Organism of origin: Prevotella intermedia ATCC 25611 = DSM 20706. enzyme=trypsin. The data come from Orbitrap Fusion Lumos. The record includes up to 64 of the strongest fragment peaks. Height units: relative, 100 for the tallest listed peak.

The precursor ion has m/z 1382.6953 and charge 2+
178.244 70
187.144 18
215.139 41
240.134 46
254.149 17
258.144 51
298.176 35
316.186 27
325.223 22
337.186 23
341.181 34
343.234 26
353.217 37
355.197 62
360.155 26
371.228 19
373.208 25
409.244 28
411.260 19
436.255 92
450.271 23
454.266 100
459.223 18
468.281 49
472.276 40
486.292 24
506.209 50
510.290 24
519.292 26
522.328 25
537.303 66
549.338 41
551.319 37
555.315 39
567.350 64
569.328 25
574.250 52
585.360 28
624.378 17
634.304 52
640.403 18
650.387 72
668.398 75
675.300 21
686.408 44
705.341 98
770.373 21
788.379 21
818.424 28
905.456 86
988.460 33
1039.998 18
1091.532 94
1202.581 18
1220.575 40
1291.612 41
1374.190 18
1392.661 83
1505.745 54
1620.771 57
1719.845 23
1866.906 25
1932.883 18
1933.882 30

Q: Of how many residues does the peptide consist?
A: Residues: 25.

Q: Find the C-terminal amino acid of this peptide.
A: K (lysine).

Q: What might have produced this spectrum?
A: VGTLTLTPDFVDITAEWSIAKDEDK, very high, 99%

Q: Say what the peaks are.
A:
454.266	b5-H2O
705.341	y6
1091.532	y9
905.456	y8
1392.661	y12
668.398	b7-H2O
567.350	b6-H2O
1620.771	y14
1505.745	y13
634.304	y5
574.250	int(PDFVD)
258.144	b3
506.209	y4
240.134	b3-H2O
686.408	b7
1291.612	y11
215.139	int(TL)
472.276	b5
1220.575	y10
353.217	b4-H2O
298.176	int(TLT-H2O)
818.424	y7
585.360	b6
316.186	int(TLT)
360.155	int(PDF)
343.234	a4
1866.906	y16
373.208	int(GTLT)
1719.845	y15
371.228	b4
459.223	int(PDFV)
1374.190	prec-NH3++
187.144	int(TL-CO)
1039.998	y18++